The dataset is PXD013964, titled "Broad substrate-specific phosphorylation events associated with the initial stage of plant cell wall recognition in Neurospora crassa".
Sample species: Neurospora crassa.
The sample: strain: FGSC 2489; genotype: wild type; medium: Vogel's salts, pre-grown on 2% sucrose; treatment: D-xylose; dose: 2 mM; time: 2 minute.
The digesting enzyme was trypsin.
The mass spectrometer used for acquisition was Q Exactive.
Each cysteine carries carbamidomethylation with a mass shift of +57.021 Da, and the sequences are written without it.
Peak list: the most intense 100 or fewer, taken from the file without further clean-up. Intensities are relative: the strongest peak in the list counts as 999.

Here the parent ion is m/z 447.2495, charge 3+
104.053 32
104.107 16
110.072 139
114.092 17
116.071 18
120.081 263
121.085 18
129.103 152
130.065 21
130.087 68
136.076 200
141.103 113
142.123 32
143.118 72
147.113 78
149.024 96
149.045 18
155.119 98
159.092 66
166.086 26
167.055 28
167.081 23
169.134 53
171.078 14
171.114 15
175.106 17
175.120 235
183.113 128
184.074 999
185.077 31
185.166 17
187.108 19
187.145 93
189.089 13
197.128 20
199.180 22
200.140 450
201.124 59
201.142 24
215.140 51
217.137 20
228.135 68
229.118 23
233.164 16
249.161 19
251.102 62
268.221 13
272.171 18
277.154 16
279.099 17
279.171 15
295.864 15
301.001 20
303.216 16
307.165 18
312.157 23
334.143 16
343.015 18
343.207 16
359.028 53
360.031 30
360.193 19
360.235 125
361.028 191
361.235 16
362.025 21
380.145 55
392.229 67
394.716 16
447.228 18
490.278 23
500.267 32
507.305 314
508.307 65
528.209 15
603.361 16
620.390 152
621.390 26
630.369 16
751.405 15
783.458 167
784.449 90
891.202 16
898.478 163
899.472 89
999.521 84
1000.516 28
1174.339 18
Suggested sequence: NIITDYLFGKR
ID confidence: secure
Theoretical neutral mass: 1338.7296 Da
Precursor mass error: -2.2 ppm
Share of listed intensity explained: 47%
Backbone bonds with an ion: 9 of 10
Measured neutral mass: 1338.727 Da
Stretches of unproven order: N1-I2
Matched peaks: 175.120 is y1 +R, 303.216 is y2 +K, 360.235 is y3 +G, 507.305 is y4 +F, 620.390 is y5 +L, 783.458 is y6 +Y, 392.229 is y6^2, 898.478 is y7 +D, 999.521 is y8 +T, 500.267 is y8^2, 228.135 is b2 +NI, 343.207 is y3-NH3, 490.278 is y4-NH3, 603.361 is y5-NH3, 200.140 is a2, 187.145 is int(IT-CO), 197.128 is int(IT-H2O), 215.140 is int(IT), 249.161 is int(YL-CO), 251.102 is int(DY-CO), 277.154 is int(YL), 279.099 is int(DY), 380.145 is int(TDY), 120.081 is immonium F, 136.076 is immonium Y, 121.085 is immonium F 13C, 201.142 is a2 13C, 361.235 is y3 13C, 508.307 is y4 13C, 621.390 is y5 13C, 1000.516 is y8 13C